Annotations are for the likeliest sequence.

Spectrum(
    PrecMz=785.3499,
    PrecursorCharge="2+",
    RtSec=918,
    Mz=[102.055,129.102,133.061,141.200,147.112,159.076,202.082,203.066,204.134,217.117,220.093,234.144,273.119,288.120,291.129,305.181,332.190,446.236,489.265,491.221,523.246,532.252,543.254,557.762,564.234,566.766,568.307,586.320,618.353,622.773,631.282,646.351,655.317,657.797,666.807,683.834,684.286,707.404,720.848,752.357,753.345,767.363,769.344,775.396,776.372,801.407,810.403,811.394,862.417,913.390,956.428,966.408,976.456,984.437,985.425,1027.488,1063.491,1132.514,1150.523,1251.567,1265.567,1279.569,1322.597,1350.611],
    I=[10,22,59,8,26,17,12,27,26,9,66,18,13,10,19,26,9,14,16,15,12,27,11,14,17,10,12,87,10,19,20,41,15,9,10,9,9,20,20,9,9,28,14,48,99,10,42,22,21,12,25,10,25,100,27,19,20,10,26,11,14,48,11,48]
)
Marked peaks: imm(E) (102.055); y1 (133.061); y2-H2O (202.082); y2-NH3 (203.066); y2 (220.093); y3-H2O (273.119); internal SEA (288.120); y3 (291.129); b4 (446.236); b10-H2O++ (523.246); b10++ (532.252); b11-H2O++ (566.766); a6 (618.353); b12-H2O++ (631.282); b6 (646.351); b13-H2O++ (666.807); b7 (775.396); b8 (862.417); b9 (976.456); b10 (1063.491); b11-H2O (1132.514); b11 (1150.523); b12 (1279.569); b13 (1350.611)
First choice: RTTSSIESNSSEASN
Confidence in the match: 99%
Modified residues: none
Error: -3.9 ppm
Intensity explained: 40%
Cleavages seen: 10 of 14
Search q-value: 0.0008
Source protein: 5'-deoxynucleotidase (Mp_6g02550, A0AAF6BMT5)
Species: Marchantia polymorpha
Stretches of unproven order: R1-S4, S5-I6
Likely co-fragmented peptide: EREQPEGSAPPSTGK, 2+, precursor 785.38. Ions: y1 (147.112); y2 (204.134); y3 (305.181); y5 (489.265); b4 (543.254); y6 (586.320); b6 (769.344); y9 (801.407); b9 (984.437); b12 (1265.567)

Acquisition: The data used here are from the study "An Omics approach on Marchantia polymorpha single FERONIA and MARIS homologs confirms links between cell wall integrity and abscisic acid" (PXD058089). Species: Marchantia polymorpha. Sample conditions: run type: fraction series; material: thallus with rhizoids; pooled conditions: Tak-1, Tak-2, Mpfer-1, Mpmri-1; extract: strong cation exchange fractionation; fraction: SCX fraction 5. Enzymatic digestion was performed using trypsin. Which instrument and fragmentation? Q Exactive Plus and HCD.